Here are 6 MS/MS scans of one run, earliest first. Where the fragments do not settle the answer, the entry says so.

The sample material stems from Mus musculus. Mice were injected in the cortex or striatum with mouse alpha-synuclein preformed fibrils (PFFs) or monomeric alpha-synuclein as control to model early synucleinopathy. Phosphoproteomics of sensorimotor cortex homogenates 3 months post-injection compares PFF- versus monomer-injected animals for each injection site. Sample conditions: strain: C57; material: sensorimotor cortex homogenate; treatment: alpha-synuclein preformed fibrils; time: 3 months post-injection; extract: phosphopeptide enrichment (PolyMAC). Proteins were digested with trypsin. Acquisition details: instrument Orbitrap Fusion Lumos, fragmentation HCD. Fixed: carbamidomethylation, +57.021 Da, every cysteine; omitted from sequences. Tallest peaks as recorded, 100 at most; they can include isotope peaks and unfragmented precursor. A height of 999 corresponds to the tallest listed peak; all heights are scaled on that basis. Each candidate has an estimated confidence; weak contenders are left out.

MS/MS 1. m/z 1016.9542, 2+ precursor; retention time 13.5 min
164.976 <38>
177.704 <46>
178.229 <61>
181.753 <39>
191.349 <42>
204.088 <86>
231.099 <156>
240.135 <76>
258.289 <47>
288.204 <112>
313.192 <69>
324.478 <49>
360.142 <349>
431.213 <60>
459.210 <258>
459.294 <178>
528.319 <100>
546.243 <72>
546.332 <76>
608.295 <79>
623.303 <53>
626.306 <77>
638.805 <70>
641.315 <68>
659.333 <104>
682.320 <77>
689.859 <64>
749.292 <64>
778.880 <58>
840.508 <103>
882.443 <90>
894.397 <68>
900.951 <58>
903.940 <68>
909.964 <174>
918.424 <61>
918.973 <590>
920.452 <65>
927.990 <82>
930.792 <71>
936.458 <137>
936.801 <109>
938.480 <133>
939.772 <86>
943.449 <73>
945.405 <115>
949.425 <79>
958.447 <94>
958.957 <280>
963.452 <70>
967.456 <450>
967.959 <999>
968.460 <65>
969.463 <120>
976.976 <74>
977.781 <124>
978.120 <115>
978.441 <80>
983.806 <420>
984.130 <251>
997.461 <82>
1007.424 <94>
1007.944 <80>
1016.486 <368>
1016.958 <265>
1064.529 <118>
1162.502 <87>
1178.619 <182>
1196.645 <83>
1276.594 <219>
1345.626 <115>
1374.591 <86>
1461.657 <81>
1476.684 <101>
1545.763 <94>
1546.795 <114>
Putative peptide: TEEVLSPDGS(+79.97)PSKS(+79.97)PSKK
Conf.: 80%
Close rivals: TEEVLSPDGS(+79.97)PS(+79.97)KSPSKK [15%]
Protein: Gamma-adducin (Add3, Q9QYB5); Residues: 668-685; Neutral mass: 2031.894 Da
Matched peaks, taking the likeliest candidate: 967.959 precursor-H3PO4²⁺, 360.142 b3, 1016.958 precursor²⁺, 459.210 b4, 1276.594 y12-H3PO4, 459.294 y4, 231.099 b2, 938.480 y8, 1064.529 y10-H3PO4, 659.333 b6, 840.508 y8-H3PO4, 528.319 y5-H3PO4, 1162.502 y10, 1374.591 y12, 997.461 b10-H3PO4, 1007.944 precursor-H2O²⁺, 608.295 y5-H2O, 626.306 y5, 682.320 y13-H3PO4²⁺, 638.805 y12-H3PO4²⁺, 313.192 int. PSK, 641.315 b6-H2O, 968.460 precursor-H3PO4²⁺ isotope, 920.452 y8-H2O

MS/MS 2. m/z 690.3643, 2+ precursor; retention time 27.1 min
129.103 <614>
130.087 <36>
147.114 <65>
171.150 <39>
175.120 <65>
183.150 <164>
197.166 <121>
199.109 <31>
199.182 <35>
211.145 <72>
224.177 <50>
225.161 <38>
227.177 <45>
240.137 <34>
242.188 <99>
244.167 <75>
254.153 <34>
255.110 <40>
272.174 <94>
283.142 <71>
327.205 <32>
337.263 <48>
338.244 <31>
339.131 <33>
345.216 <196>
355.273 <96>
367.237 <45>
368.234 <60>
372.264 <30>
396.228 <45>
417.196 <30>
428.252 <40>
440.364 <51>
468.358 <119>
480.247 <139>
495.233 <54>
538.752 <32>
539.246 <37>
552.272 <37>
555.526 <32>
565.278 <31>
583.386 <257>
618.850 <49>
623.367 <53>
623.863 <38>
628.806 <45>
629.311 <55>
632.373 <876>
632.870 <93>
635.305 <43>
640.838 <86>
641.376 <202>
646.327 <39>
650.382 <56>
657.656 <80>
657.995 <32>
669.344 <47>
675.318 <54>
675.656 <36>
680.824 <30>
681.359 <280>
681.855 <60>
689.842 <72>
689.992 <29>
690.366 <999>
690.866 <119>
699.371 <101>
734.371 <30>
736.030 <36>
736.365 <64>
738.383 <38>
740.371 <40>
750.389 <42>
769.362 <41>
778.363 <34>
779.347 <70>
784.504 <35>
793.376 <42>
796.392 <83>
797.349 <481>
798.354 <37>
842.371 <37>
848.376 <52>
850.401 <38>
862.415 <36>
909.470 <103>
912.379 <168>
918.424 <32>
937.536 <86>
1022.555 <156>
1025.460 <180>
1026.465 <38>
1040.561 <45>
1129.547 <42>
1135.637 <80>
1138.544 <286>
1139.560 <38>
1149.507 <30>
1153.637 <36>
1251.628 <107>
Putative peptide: KLLLDPSST(+79.97)PTK
Conf.: 85%
Close rivals: KLLLDPSS(+79.97)TPTK [10%]
PTMs: phosphorylation on T9; Bonds covered: 7 of 11; Protein: Ragulator complex protein LAMTOR1 (Lamtor1, Q9CQ22); Residues: 20-31; Neutral mass: 1378.714 Da
Matched peaks, taking the likeliest candidate: 690.366 precursor²⁺, 129.103 y1-H2O, 797.349 y7, 1138.544 y10, 681.359 precursor-H2O²⁺, 583.386 b5, 641.376 precursor-H3PO4²⁺, 345.216 y3, 1025.460 y9, 912.379 y8, 468.358 b4, 690.866 precursor²⁺ isotope, 1251.628 y11, 699.371 y7-H3PO4, 242.188 b2, 355.273 b3, 937.536 b9-H3PO4, 1135.637 b11-H3PO4, 147.114 y1, 681.855 precursor-H2O²⁺ isotope, 440.364 a4, 224.177 b2-H2O, 337.263 b3-H2O, 1040.561 y10-H3PO4, 428.252 y4-H3PO4, 1026.465 y9 isotope, 225.161 b2-NH3, 798.354 y7 isotope, 130.087 y1-NH3, 327.205 y3-H2O, 338.244 b3-NH3

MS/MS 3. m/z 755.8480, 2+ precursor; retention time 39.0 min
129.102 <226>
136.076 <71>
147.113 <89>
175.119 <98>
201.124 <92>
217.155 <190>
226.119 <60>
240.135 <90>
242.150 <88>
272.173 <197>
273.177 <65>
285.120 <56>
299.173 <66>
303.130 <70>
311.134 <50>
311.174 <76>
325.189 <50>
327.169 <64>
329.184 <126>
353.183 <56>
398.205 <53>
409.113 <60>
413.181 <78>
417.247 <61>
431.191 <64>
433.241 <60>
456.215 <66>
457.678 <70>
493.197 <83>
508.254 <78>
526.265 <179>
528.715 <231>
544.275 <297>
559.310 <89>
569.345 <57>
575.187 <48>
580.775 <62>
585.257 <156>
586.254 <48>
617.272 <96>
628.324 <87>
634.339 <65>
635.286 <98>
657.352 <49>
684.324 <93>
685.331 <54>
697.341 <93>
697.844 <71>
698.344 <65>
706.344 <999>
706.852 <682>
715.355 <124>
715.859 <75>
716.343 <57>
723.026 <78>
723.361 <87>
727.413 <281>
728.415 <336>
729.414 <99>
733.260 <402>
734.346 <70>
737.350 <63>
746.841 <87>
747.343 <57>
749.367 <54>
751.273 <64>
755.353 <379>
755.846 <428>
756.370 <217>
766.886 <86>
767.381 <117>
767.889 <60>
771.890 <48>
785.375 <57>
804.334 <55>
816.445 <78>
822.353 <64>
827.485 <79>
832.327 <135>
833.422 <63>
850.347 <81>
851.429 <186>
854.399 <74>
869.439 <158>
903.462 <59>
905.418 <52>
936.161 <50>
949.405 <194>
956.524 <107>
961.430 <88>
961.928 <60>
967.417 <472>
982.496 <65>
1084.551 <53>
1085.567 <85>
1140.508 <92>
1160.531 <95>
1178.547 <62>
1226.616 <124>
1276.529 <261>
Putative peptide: AGISSQPGSS(+79.97)PSGTVV
Conf.: 90%
Close rivals: n/a
PTMs: phosphorylation on S10; Bonds covered: 6 of 15; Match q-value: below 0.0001; Protein: Dystrophia myotonica-containing WD repeat motif (Dmwd, E9Q6J8); Residues: 625-640; Neutral mass: 1509.681 Da
Matched peaks: 967.417 y10, 755.846 precursor²⁺, 544.275 b6, 1276.529 b14-H2O, 949.405 y10-H2O, 217.155 y2, 526.265 b6-H2O, 869.439 y10-H3PO4, 329.184 b4, 559.310 y6, 242.150 b3, 746.841 precursor-H2O²⁺, 311.174 b4-H2O, 854.399 b10-H3PO4, 303.130 int. SSQ, 409.113 int. PGSS(+79.97), 785.375 b9, 747.343 precursor-H2O²⁺ isotope, 285.120 int. SSQ-H2O, 398.205 b5-H2O

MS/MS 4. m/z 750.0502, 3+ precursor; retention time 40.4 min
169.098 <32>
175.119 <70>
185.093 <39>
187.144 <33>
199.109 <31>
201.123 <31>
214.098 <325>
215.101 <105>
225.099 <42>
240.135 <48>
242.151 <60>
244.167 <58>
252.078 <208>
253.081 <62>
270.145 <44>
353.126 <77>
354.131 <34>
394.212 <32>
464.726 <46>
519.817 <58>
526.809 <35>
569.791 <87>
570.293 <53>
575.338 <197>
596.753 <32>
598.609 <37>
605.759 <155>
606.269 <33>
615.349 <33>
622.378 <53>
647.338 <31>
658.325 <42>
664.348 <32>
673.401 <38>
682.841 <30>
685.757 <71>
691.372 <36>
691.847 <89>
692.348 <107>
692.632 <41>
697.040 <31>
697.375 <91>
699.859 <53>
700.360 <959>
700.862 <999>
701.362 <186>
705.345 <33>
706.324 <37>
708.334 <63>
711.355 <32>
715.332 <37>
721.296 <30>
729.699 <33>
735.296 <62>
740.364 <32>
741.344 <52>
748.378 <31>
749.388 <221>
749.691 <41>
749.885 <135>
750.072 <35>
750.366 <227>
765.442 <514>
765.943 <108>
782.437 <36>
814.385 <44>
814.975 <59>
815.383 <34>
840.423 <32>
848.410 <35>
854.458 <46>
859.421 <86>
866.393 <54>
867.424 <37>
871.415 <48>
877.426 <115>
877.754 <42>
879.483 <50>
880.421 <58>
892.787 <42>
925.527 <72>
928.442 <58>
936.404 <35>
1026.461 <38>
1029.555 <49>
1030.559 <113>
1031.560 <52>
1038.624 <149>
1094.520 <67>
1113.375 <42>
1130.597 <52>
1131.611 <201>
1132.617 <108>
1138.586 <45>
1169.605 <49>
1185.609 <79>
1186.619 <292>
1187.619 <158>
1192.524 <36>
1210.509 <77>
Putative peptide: KKPSLELELPSS(+79.97)PDSTGGTPK
Conf.: 85%
Close rivals: anything else [15%]
PTMs: phosphorylation on S12; Bonds covered: 5 of 20; Protein: Teashirt homolog 3 (Tshz3, Q8CGV9); Residues: 322-342; Neutral mass: 2247.129 Da
Matched peaks: 605.759 y12²⁺, 1038.624 b9, 859.421 y9, 1210.509 y12, 925.527 b8, 928.442 y10-H3PO4, 519.817 b9²⁺, 244.167 y2, 464.726 y10-H3PO4²⁺, 596.753 y12-H2O²⁺, 647.338 y7

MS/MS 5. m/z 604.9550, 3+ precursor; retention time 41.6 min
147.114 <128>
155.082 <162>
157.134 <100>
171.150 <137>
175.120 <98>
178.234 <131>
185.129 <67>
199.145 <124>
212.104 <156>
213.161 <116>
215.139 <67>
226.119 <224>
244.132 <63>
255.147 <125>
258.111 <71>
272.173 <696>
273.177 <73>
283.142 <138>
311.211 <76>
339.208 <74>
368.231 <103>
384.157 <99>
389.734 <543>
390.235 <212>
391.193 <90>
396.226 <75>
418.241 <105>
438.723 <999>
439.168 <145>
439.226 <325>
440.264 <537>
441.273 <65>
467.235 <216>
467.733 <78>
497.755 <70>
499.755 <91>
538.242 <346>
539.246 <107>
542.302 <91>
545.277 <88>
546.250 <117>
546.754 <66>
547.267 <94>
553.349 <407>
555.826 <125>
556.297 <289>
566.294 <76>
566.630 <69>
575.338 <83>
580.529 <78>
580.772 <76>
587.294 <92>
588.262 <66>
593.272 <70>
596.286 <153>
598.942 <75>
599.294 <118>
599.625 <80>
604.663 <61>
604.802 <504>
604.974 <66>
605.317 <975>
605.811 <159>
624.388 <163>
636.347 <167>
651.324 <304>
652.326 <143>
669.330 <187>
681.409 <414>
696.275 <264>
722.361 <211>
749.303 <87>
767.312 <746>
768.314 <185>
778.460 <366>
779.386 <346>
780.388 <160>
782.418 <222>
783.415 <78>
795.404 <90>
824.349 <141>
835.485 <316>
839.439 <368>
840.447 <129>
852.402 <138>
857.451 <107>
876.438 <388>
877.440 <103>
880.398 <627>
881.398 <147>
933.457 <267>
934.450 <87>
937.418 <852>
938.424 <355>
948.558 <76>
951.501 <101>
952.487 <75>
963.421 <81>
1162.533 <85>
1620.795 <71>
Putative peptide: ATRS(+79.97)AEALGPGALVS(+79.97)PR
Conf.: 85%
Close rivals: AT(+79.97)RSAEALGPGALVS(+79.97)PR [10%]
PTMs: phosphorylation on S4 and phosphorylation on S15; Bonds covered: 11 of 16; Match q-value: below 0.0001; Protein: Rho GTPase-activating protein 23 (Arhgap23, Q69ZH9); Residues: 358-374; Neutral mass: 1811.843 Da
Matched peaks, taking the likeliest candidate: 438.723 y8²⁺, 937.418 b9, 767.312 b7, 272.173 y2, 880.398 b8, 389.734 y8-H3PO4²⁺, 440.264 y4-H3PO4, 681.409 y7-H3PO4, 553.349 y5-H3PO4, 876.438 y8, 839.439 b9-H3PO4, 778.460 y8-H3PO4, 938.424 b9 isotope, 779.386 y7, 538.242 y4, 439.226 y8²⁺ isotope, 835.485 y9-H3PO4, 651.324 y5, 933.457 y9, 696.275 b6, 226.119 int. PGA, 782.418 b8-H3PO4, 467.235 y9²⁺, 390.235 y8-H3PO4²⁺ isotope, 722.361 y6, 669.330 b7-H3PO4, 768.314 b7 isotope, 624.388 y6-H3PO4, 155.082 b2-H2O, 780.388 y7 isotope, 212.104 int. GPG, 881.398 b8 isotope, 439.168 y3, 652.326 y5 isotope, 852.402 a8, 283.142 int. GPGA, 840.447 b9-H3PO4 isotope, 255.147 y2-NH3, 546.250 b11²⁺, 213.161 int. LV, 539.246 y4 isotope, 418.241 y9-H3PO4²⁺, 877.440 y8 isotope, 157.134 int. AL-CO, 384.157 b7²⁺, 175.120 y1, 749.303 b7-H2O, 1162.533 b12, 467.733 y9²⁺ isotope, 783.415 b8-H3PO4 isotope, 948.558 y10-H3PO4, 273.177 y2 isotope, 185.129 int. AL, 546.754 b11²⁺ isotope

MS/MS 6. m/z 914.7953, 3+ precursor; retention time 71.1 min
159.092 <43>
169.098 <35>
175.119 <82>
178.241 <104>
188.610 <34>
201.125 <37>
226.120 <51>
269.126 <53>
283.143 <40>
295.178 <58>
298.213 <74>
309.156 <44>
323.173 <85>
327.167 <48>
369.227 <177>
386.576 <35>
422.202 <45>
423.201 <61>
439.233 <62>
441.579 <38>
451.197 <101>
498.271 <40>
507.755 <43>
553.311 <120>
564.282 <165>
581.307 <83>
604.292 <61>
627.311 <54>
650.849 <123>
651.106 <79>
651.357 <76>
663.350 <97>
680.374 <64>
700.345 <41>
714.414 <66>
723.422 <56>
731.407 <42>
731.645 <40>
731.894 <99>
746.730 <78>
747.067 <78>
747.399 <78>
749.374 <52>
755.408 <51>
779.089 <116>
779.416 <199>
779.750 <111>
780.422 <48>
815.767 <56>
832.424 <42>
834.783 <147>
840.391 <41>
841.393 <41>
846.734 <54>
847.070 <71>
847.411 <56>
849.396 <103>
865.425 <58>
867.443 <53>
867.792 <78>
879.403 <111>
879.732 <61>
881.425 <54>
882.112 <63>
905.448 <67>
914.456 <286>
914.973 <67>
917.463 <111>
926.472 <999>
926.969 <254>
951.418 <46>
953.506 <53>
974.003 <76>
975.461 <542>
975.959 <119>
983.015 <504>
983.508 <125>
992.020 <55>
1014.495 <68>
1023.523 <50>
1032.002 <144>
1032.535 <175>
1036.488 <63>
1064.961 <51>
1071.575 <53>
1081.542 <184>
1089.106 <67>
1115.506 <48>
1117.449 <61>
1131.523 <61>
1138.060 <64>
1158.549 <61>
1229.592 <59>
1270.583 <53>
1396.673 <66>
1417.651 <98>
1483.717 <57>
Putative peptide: AAGPGNLVLPGSLTAS(+79.97)LECVKEEPPR
Conf.: 75%
Close rivals: AAGPGNLVLPGSLT(+79.97)ASLECVKEEPPR [10%]
Protein: APC membrane recruitment protein 2 (Amer2, Q8CCJ4); Residues: 212-237; Neutral mass: 2741.364 Da
Matched peaks, taking the likeliest candidate: 926.472 y17-H3PO4²⁺, 975.461 y17²⁺, 983.015 y18-H3PO4²⁺, 926.969 y17-H3PO4²⁺ isotope, 1081.542 y19²⁺, 369.227 y3, 1032.535 y19-H3PO4²⁺, 564.282 b7-NH3, 1032.002 y18²⁺, 983.508 y18-H3PO4²⁺ isotope, 553.311 a7, 975.959 y17²⁺ isotope, 451.197 b6-NH3, 663.350 b8-NH3, 581.307 b7, 175.119 y1, 1014.495 y8, 1089.106 y20-H3PO4²⁺, 1396.673 y12-H3PO4, 1138.060 y20²⁺, 680.374 b8, 627.311 y5, 269.126 int. PGN, 749.374 y13-H3PO4²⁺, 226.120 int. AGP, 755.408 y6, 507.755 y8²⁺, 498.271 y4, 283.143 int. AGPG, 201.125 int. SL